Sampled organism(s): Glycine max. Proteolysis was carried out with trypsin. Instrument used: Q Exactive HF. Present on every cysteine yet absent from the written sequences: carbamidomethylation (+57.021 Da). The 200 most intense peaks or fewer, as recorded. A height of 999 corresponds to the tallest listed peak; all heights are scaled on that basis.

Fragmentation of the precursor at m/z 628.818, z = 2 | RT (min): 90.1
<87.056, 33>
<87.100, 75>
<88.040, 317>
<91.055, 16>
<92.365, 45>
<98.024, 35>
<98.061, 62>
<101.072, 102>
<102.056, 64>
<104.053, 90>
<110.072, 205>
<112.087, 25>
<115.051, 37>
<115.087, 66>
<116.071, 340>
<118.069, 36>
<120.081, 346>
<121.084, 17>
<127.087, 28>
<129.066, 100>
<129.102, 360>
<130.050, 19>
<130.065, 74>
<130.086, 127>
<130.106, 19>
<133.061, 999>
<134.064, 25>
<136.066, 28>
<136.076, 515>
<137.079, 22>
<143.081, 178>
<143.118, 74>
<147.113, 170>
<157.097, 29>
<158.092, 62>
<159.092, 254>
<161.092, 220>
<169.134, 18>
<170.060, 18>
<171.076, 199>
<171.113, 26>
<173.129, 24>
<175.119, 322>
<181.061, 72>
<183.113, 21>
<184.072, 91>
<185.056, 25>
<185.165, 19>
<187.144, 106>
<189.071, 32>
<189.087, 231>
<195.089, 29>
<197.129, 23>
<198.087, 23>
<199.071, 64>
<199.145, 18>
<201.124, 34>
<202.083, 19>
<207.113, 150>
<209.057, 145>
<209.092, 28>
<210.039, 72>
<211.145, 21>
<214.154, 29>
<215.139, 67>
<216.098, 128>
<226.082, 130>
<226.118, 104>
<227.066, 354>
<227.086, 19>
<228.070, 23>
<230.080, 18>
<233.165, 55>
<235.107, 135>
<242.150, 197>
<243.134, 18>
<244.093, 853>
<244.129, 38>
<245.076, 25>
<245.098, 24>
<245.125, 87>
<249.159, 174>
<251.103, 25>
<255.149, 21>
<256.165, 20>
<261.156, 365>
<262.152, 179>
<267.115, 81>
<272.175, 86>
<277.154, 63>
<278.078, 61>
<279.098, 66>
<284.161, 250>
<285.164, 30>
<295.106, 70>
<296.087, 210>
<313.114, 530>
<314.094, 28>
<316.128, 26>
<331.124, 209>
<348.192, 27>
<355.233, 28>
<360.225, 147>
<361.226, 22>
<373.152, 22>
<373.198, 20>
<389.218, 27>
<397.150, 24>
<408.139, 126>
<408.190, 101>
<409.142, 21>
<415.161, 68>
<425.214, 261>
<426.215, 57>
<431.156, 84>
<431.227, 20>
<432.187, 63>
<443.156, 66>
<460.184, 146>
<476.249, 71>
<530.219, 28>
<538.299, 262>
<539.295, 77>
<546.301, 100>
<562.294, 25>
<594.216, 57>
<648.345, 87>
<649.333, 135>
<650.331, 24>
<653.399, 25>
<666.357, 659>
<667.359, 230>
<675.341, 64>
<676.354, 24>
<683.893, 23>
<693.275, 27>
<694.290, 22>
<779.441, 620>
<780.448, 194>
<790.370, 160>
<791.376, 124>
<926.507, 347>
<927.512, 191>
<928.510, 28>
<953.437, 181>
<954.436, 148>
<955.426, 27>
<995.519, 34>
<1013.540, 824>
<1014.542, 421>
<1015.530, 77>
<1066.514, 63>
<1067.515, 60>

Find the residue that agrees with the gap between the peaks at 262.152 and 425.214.
The gap amounts to 163.062; the matching residue is tyrosine (Y) at residue mass 163.063.

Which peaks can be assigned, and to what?
y1 +R (175.12) | y2 +S (262.15) | y3 +Y (425.21) | y4 +I (538.30) | y5 +Q (666.36) | y6 +I (779.44) | y7 +F (926.51) | y8 +S (1013.54) | b2 +DQ (244.09) | b3 +S (331.12) | y1-NH3 (158.09) | y2-NH3 (245.13) | y3-NH3 (408.19) | y5-H2O (648.35) | y5-NH3 (649.33) | y9-H2O 2+ (562.29) | b2-H2O (226.08) | b2-NH3 (227.07) | b3-H2O (313.11) | b4-H2O (460.18) | a1 (88.04) | a2 (216.10) | internal SF-CO (207.11) | internal IQ-CO (214.15) | internal SF (235.11) | internal IQ (242.15) | internal IY-CO (249.16) | internal YS (251.10) | internal IY (277.15) | internal SFI (348.19) | internal IQI (355.23) | internal FIQ (389.22) | internal QSFI (476.25) | Imm-Q (101.07) | Imm-R-NH3 (112.09) | Imm-F (120.08) | Imm-Y (136.08) | Imm-F iso1 (121.08) | Imm-Y iso1 (137.08) | b2-H2O iso1 (227.09) | b2-NH3 iso1 (228.07) | b2 iso1 (245.10) | y3 iso1 (426.22) | y5-NH3 iso1 (650.33) | y5 iso1 (667.36) | y6 iso1 (780.45) | y7 iso1 (927.51) | y7 iso2 (928.51) | y8 iso1 (1014.54)

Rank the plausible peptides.
DQSFIQIYSR [very high, 99%]

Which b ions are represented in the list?
b2 and b3.

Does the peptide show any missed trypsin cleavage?
Missed cleavages: none.

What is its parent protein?
Lipocalin/cytosolic fatty-acid binding domain-containing protein (LOC100814557, I1M6U4), residues 232 to 241 (not unique: other genes encoding it, 3).